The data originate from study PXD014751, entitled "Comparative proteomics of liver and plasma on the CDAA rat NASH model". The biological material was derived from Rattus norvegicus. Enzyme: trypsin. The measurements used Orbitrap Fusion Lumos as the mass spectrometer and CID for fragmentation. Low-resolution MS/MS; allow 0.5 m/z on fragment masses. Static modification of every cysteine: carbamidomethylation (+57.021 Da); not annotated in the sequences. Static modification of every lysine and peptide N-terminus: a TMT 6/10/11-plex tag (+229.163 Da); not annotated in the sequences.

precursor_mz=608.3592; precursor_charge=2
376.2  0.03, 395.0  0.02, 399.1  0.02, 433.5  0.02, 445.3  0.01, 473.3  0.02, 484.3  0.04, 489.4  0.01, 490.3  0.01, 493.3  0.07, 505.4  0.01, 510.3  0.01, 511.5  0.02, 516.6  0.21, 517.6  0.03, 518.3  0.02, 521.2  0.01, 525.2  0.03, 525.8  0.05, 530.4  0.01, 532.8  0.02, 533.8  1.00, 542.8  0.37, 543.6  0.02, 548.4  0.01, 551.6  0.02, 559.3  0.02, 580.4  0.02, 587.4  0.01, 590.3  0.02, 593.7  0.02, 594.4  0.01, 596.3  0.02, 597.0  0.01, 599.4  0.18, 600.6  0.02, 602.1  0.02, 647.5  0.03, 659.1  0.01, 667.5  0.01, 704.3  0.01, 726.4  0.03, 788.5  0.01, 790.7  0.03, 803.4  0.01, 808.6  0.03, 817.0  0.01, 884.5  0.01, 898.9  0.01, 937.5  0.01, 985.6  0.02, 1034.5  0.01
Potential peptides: {"QTGPISATLV": "55%", "another sequence or form": "45%"}
Labelled peaks: 516.6 (b3); 517.6 (b3 isotope); 599.4 (p-H2O^2+); 726.4 (b5)